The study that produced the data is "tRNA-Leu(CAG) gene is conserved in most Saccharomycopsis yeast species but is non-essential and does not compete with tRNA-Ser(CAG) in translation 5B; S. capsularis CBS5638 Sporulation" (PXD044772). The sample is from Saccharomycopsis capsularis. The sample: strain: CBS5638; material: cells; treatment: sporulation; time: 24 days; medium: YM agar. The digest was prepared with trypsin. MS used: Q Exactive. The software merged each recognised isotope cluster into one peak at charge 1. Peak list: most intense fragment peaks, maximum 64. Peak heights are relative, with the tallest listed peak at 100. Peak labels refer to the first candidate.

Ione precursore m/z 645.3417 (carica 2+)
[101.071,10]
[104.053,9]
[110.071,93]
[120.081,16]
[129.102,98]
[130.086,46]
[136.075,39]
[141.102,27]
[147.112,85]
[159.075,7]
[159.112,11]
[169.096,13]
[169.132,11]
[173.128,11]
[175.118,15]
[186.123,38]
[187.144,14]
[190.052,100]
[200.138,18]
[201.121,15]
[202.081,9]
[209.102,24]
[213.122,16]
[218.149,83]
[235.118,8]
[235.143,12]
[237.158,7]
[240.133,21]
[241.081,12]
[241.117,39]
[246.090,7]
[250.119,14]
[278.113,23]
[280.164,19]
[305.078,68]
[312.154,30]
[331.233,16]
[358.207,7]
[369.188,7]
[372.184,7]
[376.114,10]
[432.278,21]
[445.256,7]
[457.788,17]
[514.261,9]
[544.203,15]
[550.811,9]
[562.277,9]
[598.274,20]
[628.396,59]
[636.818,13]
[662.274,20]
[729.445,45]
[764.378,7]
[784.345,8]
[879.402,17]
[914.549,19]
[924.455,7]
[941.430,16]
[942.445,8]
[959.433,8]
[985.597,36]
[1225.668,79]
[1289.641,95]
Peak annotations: 147.112 -> y1 +K, 218.149 -> y2 +A, 331.233 -> y3 +L, 432.278 -> y4 +T, 628.396 -> y6 +PV, 985.597 -> y10, 550.811 -> y11^2 +D, 190.052 -> b1 +[Acetyl]-M[Oxidation], 305.078 -> b2 +D, 662.274 -> b6, 959.433 -> b9 +PVT, 129.102 -> y1-H2O, 130.086 -> y1-NH3, 200.138 -> y2-H2O, 201.121 -> y2-NH3, 241.081 -> b2-CH4SO, 941.430 -> b9-H2O, 636.818 -> precursor-NH3^2, 240.133 -> internal AAP, 358.207 -> internal SKAA, 104.053 -> imm M
Possible identities: {"[Acetyl]-M[Oxidation]DSKAAPVTLAK": "high"}
Molecular formula: C55H96N14O19S | Error: -0.7 ppm | Explained intensity: 46% | Bonds covered: 7 of 11 | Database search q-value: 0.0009 | Protein match: Ribosomal 40S subunit protein S28B (DASC09_003420, A0AAV5QEH0) | Position in protein: 1-12 | Order not fixed by the main ion series: S3-A6, P7-V8